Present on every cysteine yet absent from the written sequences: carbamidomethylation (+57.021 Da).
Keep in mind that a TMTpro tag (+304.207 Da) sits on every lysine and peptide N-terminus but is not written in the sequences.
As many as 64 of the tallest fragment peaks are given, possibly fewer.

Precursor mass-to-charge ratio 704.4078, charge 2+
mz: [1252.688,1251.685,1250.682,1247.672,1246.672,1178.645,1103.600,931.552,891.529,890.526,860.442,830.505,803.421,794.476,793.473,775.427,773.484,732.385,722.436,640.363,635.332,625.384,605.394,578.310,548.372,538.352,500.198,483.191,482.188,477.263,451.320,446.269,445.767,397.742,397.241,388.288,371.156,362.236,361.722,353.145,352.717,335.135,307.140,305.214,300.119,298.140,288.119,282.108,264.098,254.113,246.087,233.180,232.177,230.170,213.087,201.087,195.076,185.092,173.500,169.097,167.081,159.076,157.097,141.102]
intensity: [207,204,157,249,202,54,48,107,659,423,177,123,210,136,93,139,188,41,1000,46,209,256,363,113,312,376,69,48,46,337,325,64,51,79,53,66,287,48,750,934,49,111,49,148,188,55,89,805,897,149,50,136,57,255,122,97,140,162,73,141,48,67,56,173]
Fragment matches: y1 (451.320); y2 (548.372); y3 (605.394); y5 (773.484); y6 (830.505); y7 (931.552); b1 (362.236); b2 (477.263); b3 (578.310); b4 (635.332); b5 (732.385); b6 (803.421); b7 (860.442); a6 (775.427); intact tag (305.214)
Call: GDTGPAGPK (0.99)
Precursor error: -0.3 ppm
Share of listed intensity explained: 21%
Organism: Rattus norvegicus
Observed mass: 1406.801 Da
Order taken from the database: none

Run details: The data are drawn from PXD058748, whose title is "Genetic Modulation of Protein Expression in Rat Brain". The sample was sourced from Rattus norvegicus. Proteolysis was carried out with trypsin. The fragmentation method was HCD, and the measurements were made on Orbitrap Fusion.